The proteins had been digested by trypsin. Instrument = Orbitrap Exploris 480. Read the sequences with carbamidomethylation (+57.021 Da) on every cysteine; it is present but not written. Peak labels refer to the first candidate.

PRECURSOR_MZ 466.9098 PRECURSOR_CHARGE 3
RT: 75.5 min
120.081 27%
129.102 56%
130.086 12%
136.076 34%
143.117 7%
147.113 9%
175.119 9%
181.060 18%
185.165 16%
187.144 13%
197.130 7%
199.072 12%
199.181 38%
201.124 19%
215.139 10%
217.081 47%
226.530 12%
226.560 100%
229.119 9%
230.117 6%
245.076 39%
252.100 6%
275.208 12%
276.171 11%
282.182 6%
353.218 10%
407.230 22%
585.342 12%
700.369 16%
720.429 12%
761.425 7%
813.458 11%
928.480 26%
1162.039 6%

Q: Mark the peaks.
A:
147.113  y1
275.208  y2
585.342  y4
700.369  y5
813.458  y6
407.230  y6++
928.480  y7
245.076  b2
129.102  y1-H2O
130.086  y1-NH3
217.081  a2
201.124  internal ID-CO
229.119  internal ID
276.171  internal FK
120.081  Imm-F
136.076  Imm-Y

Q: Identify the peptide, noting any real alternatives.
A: DELIDIDYFKK
Chance of being right: 99%

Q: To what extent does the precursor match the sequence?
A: Theoretical m/z 466.9099; mass error -0.2 ppm.